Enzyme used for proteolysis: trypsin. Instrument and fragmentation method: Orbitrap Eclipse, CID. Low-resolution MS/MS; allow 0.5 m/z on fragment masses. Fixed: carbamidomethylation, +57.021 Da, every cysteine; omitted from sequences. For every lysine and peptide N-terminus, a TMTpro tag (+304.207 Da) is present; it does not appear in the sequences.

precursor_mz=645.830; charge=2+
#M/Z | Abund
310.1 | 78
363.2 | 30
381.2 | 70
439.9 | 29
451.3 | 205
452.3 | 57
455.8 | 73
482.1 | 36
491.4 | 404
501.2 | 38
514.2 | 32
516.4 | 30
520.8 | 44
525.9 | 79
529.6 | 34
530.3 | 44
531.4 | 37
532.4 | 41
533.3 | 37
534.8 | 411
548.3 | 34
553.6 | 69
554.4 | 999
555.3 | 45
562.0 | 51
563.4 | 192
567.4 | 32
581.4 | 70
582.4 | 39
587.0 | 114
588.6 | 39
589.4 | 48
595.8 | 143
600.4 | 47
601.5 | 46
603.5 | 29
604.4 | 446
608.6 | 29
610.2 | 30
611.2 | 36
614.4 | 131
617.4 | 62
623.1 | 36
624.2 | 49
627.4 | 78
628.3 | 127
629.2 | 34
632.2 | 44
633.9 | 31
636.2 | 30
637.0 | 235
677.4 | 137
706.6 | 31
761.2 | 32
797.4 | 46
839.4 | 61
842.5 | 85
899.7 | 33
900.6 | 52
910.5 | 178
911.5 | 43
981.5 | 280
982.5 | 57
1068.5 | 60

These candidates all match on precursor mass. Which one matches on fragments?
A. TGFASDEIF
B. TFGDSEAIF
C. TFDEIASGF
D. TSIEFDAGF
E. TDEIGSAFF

C (TFDEIASGF). The b and y ion matches total 1 for A, 2 for B, 8 for C, 1 for D and 1 for E.

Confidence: firm, 98%
Labelled peaks: y3 at 310.1, y4-H2O at 363.2, y4 at 381.2, parent-H2O 2+ at 637.0, b4 at 797.4, b5 at 910.5, b5 13C at 911.5, b6 at 981.5, b6 13C at 982.5, b7 at 1068.5